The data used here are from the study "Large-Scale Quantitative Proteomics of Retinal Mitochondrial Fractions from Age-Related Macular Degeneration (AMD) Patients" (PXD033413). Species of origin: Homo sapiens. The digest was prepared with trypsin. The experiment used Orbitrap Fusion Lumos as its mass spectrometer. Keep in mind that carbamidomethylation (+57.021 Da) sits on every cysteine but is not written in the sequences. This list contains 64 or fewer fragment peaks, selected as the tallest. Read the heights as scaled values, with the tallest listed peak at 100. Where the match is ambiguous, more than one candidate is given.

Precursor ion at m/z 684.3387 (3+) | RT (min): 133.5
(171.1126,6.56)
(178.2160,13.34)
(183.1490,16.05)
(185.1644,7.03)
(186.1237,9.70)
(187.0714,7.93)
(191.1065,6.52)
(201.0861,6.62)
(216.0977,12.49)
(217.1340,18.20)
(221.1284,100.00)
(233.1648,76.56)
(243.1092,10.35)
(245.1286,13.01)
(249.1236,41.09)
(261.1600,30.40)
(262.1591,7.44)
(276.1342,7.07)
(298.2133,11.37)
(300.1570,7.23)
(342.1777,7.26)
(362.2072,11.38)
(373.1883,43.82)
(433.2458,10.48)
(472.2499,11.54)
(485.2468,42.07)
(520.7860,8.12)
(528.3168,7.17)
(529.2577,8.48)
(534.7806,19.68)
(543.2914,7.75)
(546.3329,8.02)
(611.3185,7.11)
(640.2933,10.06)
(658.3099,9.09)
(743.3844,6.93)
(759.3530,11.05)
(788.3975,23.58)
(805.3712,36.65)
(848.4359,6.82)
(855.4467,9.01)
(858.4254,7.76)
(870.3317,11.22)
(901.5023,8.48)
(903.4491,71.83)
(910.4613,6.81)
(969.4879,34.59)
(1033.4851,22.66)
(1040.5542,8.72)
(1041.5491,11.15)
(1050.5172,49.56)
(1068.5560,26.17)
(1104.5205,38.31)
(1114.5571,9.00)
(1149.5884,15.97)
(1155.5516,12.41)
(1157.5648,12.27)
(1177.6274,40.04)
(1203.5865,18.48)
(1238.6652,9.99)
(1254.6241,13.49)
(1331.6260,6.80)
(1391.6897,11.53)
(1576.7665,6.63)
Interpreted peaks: 529.2577 [y5] | 658.3099 [y6] | 805.3712 [y7] | 1033.4851 [y9] | 1104.5205 [y10] | 1203.5865 [y11] | 788.3975 [y14^2+] | 261.1600 [b2] | 848.4359 [b7] | 186.1237 [y2-H2O] | 640.2933 [y6-H2O] | 233.1648 [a2] | 300.1570 [VAE internal] | 373.1883 [QPF internal]
Matches:
1) FLSQPFQVAEVFT[+27.9949]GHMGK (strong, 90%)
Modified residues: formylation on T13; Calculated mass: 2049.9982 Da; Share of listed intensity explained: 29%; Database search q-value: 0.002; Protein match: ATP synthase F(1) complex subunit beta, mitochondrial (ATP5F1B, P06576); Protein positions: 463-480; Neutral mass: 2049.994 Da; Order taken from the database: F1-L2, S3-Q4, P5-Q7, E10-V11, G14-K18